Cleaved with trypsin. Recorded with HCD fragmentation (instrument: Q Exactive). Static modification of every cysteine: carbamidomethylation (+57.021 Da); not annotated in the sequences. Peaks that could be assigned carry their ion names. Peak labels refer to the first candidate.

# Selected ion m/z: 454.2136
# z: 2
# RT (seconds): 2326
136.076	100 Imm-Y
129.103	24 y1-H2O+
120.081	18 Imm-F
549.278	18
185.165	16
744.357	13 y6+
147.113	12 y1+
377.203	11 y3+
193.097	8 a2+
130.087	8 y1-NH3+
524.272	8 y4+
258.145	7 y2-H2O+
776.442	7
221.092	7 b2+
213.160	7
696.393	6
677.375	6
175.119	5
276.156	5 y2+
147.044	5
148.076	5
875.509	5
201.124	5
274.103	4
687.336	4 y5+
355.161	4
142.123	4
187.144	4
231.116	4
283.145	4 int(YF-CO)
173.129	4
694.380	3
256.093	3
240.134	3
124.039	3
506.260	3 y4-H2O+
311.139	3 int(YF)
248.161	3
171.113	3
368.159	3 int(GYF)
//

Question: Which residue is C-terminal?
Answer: Lysine (K).

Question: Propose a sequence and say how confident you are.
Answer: YGYFTEK
Match confidence: confident, 99%